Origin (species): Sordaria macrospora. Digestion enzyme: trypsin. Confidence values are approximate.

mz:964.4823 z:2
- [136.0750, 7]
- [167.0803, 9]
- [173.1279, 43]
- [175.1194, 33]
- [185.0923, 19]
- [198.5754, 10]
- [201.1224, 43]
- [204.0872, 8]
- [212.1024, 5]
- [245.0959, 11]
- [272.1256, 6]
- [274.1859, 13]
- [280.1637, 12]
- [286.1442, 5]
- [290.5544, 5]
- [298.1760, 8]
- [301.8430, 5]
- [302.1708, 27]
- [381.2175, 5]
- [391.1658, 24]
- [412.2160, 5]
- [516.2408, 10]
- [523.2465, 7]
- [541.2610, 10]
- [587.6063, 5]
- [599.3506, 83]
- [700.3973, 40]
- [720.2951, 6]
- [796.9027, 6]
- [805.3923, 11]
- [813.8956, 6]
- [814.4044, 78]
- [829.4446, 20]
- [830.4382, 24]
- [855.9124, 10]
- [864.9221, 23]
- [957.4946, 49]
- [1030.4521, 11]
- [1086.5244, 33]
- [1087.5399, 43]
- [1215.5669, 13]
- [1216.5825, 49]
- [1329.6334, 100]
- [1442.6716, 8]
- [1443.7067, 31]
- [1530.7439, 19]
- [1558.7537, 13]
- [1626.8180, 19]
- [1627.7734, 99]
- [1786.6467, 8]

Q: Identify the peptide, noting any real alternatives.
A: SLTPSINEEQETPEVVR
Reliability: 0.99
Could also be: none close

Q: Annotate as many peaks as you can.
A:
167.0803  int(PS-18)
173.1279  a2
175.1194  y1
185.0923  int(PS)
201.1224  b2
274.1859  y2
280.1637  int(PSI-18)
298.1760  int(PSI)
302.1708  b3
381.2175  b4-18
412.2160  int(PSIN)
541.2610  int(PSINE)
599.3506  b6
700.3973  y6
805.3923  y14-17^2+
813.8956  y14^2+
829.4446  y7
855.9124  y15-17^2+
957.4946  y8
1086.5244  y9
1215.5669  y10
1329.6334  b12
1626.8180  y14

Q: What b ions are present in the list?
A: b2, b3, b6 and b12.

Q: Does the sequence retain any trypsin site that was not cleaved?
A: None were missed.